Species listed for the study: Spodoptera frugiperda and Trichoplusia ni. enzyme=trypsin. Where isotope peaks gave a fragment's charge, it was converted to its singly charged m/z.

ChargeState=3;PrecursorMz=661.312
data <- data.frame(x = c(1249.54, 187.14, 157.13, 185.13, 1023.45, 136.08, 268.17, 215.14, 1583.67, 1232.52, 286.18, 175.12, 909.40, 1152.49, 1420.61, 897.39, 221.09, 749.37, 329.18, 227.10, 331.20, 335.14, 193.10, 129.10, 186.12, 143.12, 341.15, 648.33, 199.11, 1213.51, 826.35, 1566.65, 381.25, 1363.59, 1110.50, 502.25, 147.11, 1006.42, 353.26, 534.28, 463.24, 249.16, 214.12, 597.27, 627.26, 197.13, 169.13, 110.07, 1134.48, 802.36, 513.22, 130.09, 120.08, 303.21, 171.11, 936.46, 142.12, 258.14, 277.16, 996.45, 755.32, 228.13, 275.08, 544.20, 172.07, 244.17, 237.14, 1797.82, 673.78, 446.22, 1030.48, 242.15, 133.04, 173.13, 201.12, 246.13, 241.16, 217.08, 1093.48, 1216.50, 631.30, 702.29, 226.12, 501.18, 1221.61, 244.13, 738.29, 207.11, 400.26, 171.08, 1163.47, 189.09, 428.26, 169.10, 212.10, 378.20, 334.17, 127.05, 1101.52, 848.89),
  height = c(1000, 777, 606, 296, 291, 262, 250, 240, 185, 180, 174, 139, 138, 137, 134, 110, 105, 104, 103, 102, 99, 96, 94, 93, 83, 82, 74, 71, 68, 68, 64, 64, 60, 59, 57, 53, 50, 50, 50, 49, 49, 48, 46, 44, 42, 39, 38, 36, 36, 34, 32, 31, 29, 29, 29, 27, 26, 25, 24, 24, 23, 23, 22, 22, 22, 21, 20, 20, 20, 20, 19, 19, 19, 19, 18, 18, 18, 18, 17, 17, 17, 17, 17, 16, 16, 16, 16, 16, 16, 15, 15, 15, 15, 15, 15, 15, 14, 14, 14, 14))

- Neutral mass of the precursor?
  1980.914 Da, found by subtracting 1.00728 from the m/z and multiplying the difference by 3.

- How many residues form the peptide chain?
  17 residues.

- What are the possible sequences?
  AITIYGNPENC(+57.02)TNAC(+57.02)KR
Probability: 99%
Not ruled out: none in contention

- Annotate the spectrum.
  - y1, 175.12
- y2, 303.21
- y3, 463.24
- y4, 534.28
- y5, 648.33
- y6, 749.37
- y7, 909.40
- y8, 1023.45
- y9, 1152.49
- y10, 1249.54
- y11, 1363.59
- y12, 1420.61
- y13, 1583.67
- y15, 1797.82
- b2, 185.13
- b3, 286.18
- y5-NH3, 631.30
- y8-NH3, 1006.42
- y9-H2O, 1134.48
- y10-NH3, 1232.52
- y11-NH3²⁺, 673.78
- y12-NH3²⁺, 702.29
- y13-NH3, 1566.65
- b3-H2O, 268.17
- b4-H2O, 381.25
- a2, 157.13
- int(GN), 172.07
- int(IT-CO), 187.14
- int(YG-CO), 193.10
- int(IT-H2O), 197.13
- int(PE-CO), 199.11
- int(NP), 212.10
- int(IT), 215.14
- int(YG), 221.09
- int(PE), 227.10
- int(IY-CO), 249.16
- int(NC(+57.02)), 275.08
- int(IY), 277.16
- int(YGN), 335.14
- int(NPE), 341.15
- int(TIY), 378.20
- int(PENC(+57.02)), 501.18
- imm C(cam), 133.04
- imm Y, 136.08